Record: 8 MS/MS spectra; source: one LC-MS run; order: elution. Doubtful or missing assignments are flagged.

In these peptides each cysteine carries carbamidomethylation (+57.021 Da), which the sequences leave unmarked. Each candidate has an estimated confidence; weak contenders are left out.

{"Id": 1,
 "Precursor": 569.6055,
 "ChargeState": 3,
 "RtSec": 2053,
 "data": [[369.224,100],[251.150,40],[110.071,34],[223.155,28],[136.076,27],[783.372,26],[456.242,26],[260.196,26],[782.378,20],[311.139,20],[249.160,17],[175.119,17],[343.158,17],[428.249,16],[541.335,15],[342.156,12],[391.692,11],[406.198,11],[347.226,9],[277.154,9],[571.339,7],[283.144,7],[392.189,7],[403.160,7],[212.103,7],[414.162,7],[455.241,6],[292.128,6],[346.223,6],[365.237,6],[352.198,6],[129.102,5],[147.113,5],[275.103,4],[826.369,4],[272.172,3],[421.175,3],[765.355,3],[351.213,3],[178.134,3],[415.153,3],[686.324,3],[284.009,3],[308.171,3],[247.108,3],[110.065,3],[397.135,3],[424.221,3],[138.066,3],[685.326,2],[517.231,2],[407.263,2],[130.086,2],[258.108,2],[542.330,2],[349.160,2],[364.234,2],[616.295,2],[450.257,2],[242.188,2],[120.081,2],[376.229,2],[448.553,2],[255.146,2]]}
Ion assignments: 175.119 -> y1 +R, 272.172 -> y2 +P, 369.224 -> y3 +P, 685.326 -> y6 +NSD, 782.378 -> y7 +P, 391.692 -> y7^2, 277.154 -> b2 +YL, 406.198 -> b3 +E, 826.369 -> b6 +YQQ(deam), 255.146 -> y2-17, 351.213 -> y3-18, 352.198 -> y3-17, 765.355 -> y7-17, 249.160 -> a2, 403.160 -> int(EYQ-18), 414.162 -> int(PNSD), 421.175 -> int(EYQ), 136.076 -> imm(Y)
Best hit: YLEYQQ(deam)VPNSDPPR (tentative) or YLEYQ(deam)QVPNSDPPR (tentative)
Localization is not certain.
Observed mass: 1705.795 Da

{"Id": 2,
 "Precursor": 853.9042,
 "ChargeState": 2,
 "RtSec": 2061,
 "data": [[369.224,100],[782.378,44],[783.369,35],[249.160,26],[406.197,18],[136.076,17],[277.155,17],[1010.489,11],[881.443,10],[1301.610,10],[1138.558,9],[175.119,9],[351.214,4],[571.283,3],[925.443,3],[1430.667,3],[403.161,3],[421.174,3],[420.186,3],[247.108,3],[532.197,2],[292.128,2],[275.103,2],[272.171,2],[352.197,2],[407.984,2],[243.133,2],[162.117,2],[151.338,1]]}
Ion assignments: 175.119 -> y1 +R, 272.171 -> y2 +P, 369.224 -> y3 +P, 571.283 -> y5 +SD, 782.378 -> y7 +PN, 881.443 -> y8 +V, 1010.489 -> y9 +Q(deam), 1138.558 -> y10 +Q, 1301.610 -> y11 +Y, 277.155 -> b2 +YL, 406.197 -> b3 +E, 351.214 -> y3-18, 352.197 -> y3-17, 249.160 -> a2, 243.133 -> int(LE), 292.128 -> int(YQ), 403.161 -> int(EYQ-18), 421.174 -> int(EYQ), 136.076 -> imm(Y)
Best hit: YLEYQQ(deam)VPNSDPPR (firm)
Calculated mass: 1705.7948 Da
Observed mass: 1705.794 Da

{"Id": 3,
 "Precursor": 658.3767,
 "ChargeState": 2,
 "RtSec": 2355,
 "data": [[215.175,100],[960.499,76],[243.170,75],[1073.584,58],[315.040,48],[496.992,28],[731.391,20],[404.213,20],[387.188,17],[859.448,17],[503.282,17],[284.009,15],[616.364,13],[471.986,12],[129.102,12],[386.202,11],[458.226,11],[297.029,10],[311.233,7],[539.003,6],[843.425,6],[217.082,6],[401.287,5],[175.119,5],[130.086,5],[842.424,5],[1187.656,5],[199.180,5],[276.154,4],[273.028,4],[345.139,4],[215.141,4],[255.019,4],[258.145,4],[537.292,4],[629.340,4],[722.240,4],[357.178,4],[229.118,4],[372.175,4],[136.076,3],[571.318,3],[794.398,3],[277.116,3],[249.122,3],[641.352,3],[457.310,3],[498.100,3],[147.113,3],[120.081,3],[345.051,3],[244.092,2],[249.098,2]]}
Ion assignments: 147.113 -> y1 +K, 276.154 -> y2 +E, 404.213 -> y3 +Q, 503.282 -> y4 +V, 616.364 -> y5 +L, 731.391 -> y6 +D, 859.448 -> y7 +Q, 960.499 -> y8 +T, 1073.584 -> y9 +I, 537.292 -> y9^2, 129.102 -> y1-18, 130.086 -> y1-17, 258.145 -> y2-18, 386.202 -> y3-18, 387.188 -> y3-17, 842.424 -> y7-17, 345.139 -> int(TQD), 357.178 -> int(QDL), 458.226 -> int(ITQD), 843.425 -> y7-17 isotope
Best hit: KLITQDLVQEK at M+1 (good)
Calculated mass: 1313.7555 Da
Observed mass: 1314.739 Da (M+1 peak)

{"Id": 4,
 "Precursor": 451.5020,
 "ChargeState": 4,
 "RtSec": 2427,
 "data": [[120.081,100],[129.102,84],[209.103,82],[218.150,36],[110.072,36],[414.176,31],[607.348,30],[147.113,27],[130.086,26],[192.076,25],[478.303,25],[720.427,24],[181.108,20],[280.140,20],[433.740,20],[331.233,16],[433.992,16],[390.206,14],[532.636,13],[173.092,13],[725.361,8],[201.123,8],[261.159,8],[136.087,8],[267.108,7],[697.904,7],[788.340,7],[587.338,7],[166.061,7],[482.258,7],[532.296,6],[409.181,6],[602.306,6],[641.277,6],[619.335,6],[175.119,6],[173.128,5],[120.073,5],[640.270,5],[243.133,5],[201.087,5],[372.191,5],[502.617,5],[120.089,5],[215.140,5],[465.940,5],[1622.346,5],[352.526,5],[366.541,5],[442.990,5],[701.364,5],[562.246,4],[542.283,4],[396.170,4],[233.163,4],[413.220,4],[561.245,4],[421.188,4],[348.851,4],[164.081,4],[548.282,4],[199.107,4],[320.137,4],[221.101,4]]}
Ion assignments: 147.113 -> y1 +K, 218.150 -> y2 +A, 331.233 -> y3 +L, 478.303 -> y4 +F, 607.348 -> y5 +E, 720.427 -> y6 +L, 697.904 -> y12^2, 532.296 -> y14^3 +AE, 433.740 -> y15^4 +H, 209.103 -> b2 +AH, 280.140 -> b3 +A, 409.181 -> b4 +E, 725.361 -> b7 +TSK, 542.283 -> b10^2 +MKV, 129.102 -> y1-18, 130.086 -> y1-17, 201.123 -> y2-17, 181.108 -> a2, 173.092 -> int(AE-28), 201.087 -> int(AE), 215.140 -> int(LE-28), 233.163 -> int(FL-28), 243.133 -> int(LE), 261.159 -> int(FL), 110.072 -> imm(H), 120.081 -> imm(F), 433.992 -> y15^4 isotope
Best hit: AHAETSKMKVLEFLAK (firm)
Calculated mass: 1801.9760 Da
Observed mass: 1801.979 Da

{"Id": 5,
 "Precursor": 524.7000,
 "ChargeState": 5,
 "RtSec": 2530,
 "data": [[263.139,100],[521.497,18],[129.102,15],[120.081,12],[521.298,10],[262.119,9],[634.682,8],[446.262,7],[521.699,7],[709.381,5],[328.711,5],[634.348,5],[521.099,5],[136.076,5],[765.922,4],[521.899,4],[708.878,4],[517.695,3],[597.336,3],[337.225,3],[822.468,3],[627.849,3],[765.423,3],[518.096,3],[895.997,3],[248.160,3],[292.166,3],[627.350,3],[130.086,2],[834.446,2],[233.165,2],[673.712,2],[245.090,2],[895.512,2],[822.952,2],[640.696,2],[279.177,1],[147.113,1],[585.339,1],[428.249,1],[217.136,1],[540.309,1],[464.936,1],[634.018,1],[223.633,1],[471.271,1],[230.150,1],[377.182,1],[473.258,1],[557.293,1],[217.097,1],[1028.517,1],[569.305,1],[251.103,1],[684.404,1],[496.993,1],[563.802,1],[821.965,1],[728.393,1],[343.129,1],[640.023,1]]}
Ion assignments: 147.113 -> y1 +K, 248.160 -> y2 +T, 446.262 -> y4 +PT, 223.633 -> y4^2, 834.446 -> y7 +MKE, 627.350 -> y10^2 +KYK, 708.878 -> y11^2 +Y, 765.423 -> y12^2 +L, 821.965 -> y13^2 +L, 597.336 -> y14^3 +F, 230.150 -> b2 +KT, 129.102 -> y1-18, 130.086 -> y1-17, 428.249 -> y4-18, 557.293 -> y5-18, 473.258 -> y8-17^2, 471.271 -> b4-18, 585.339 -> b5-17, 521.099 -> p-18^5, 521.298 -> p-17^5, 120.081 -> imm(F), 136.076 -> imm(Y), 521.497 -> p-17^5 isotope, 521.699 -> p-17^5 2nd isotope, 521.899 -> p-17^5 3rd isotope, 627.849 -> y10^2 isotope, 709.381 -> y11^2 isotope, 765.922 -> y12^2 isotope
Best hit: KTKMLVQ(deam)FLLYKYKMKEPTTK (tentative) or KTKMLVQFLLYKYKMKEPTTK at M+1 (speculative)
The 1 Da shift has two readings: isotope or deamidation.
From protein: Melanoma-associated antigen B4 (MAGEB4, O15481)
Observed mass: 2618.464 Da

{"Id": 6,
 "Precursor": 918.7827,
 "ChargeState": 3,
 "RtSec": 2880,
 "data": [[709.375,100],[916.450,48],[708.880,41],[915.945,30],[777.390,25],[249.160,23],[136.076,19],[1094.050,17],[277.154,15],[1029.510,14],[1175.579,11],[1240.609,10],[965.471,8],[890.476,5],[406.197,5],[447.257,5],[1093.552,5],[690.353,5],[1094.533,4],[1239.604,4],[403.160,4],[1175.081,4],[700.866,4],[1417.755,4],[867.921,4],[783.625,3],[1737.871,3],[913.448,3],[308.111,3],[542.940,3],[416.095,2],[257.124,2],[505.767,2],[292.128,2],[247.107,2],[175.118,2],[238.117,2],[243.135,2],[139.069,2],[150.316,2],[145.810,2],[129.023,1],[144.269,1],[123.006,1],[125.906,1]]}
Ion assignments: 175.118 -> y1 +R, 1417.755 -> y11, 709.375 -> y11^2, 915.945 -> y15^2, 965.471 -> y16^2 +V, 1029.510 -> y17^2 +Q, 1093.552 -> y18^2 +Q, 1175.081 -> y19^2 +Y, 1239.604 -> y20^2 +E, 277.154 -> b2 +YL, 406.197 -> b3 +E, 700.866 -> y11-17^2, 249.160 -> a2, 243.135 -> int(LE), 257.124 -> int(QQ), 292.128 -> int(YQ), 136.076 -> imm(Y), 916.450 -> y15^2 isotope
Best hit: YLEYQQVPNSDPPRYQ(deam)FLWGPR (tentative) or YLEYQQVPNSDPPRYEFLWGPR (speculative) or YLEYQQVPN(deam)SDPPRYQFLWGPR (speculative)
Observed mass: 2753.326 Da

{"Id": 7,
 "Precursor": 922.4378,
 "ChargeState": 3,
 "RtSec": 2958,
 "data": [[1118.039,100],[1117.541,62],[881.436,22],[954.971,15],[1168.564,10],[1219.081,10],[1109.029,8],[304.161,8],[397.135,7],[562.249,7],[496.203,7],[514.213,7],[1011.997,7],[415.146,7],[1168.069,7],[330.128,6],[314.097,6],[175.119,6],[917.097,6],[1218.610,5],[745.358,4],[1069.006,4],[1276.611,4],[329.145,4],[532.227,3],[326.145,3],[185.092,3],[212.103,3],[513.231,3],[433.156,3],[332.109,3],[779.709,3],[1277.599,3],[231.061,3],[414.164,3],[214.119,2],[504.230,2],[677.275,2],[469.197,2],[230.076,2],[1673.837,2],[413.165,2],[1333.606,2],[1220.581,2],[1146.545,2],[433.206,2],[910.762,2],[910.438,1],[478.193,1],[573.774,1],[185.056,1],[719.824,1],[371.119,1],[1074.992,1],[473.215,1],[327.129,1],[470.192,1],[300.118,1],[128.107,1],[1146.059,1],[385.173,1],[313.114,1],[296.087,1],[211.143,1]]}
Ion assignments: 175.119 -> y1 +R, 304.161 -> y2 +E, 433.206 -> y3 +E, 562.249 -> y4 +E, 677.275 -> y5 +D, 1146.545 -> y9, 573.774 -> y9^2, 719.824 -> y11^2 +YE, 881.436 -> y14^2 +PLL, 954.971 -> y15^2 +F, 1011.997 -> y16^2 +N, 1118.039 -> y18^2 +PN(deam), 1168.564 -> y19^2 +T, 1219.081 -> y20^2 +T, 1276.611 -> y21^2 +D, 1333.606 -> y22^2 +N, 214.119 -> b2 +VN, 329.145 -> b3 +D, 1109.029 -> y18-18^2, 413.165 -> b4-17, 513.231 -> b5-18, 514.213 -> b5-17, 211.143 -> int(PL), 230.076 -> int(ND), 327.129 -> int(PN(deam)N), 330.128 -> int(EEA)
Best hit: VNDTTPN(deam)NFPLLYEEALRDEEER (tentative) or VN(deam)DTTPNNFPLLYEEALRDEEER (speculative) or VNDTTPNN(deam)FPLLYEEALRDEEER (speculative)
Localization is not certain.
From protein: Melanoma-associated antigen B4 (MAGEB4, O15481)
Observed mass: 2764.292 Da

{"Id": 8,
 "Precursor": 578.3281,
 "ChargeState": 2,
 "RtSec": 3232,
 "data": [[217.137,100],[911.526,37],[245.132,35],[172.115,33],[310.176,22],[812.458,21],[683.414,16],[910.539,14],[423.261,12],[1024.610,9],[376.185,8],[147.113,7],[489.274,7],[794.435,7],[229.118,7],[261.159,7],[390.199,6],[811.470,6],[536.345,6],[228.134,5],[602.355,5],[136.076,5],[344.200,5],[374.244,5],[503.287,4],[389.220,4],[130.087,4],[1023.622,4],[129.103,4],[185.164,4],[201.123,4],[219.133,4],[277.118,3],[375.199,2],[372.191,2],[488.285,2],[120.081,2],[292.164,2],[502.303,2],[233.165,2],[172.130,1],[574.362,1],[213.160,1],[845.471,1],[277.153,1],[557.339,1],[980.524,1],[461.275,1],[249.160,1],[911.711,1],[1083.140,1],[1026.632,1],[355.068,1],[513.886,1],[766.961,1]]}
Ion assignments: 147.113 -> y1 +K, 310.176 -> y2 +Y, 423.261 -> y3 +L, 536.345 -> y4 +L, 683.414 -> y5 +F, 812.458 -> y6 +Q(deam), 911.526 -> y7 +V, 1024.610 -> y8 +L, 245.132 -> b2 +ML, 344.200 -> b3 +V, 129.103 -> y1-18, 130.087 -> y1-17, 292.164 -> y2-18, 217.137 -> a2, 185.164 -> int(LV-28), 201.123 -> int(VQ(deam)-28), 213.160 -> int(LV), 229.118 -> int(VQ(deam)), 233.165 -> int(FL-28), 249.160 -> int(LY-28), 261.159 -> int(FL), 277.118 -> int(Q(deam)F), 277.153 -> int(LY), 374.244 -> int(FLL), 376.185 -> int(VQ(deam)F), 489.274 -> int(LVQ(deam)F), 503.287 -> int(Q(deam)FLL), 120.081 -> imm(F), 136.076 -> imm(Y)
Best hit: MLVQ(deam)FLLYK (firm)
Calculated mass: 1154.6410 Da
From protein: Melanoma-associated antigen B4 (MAGEB4, O15481)
Observed mass: 1154.642 Da

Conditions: This one is from Homo sapiens. The peptides come from proteins digested with trypsin. Fragmentation method: HCD.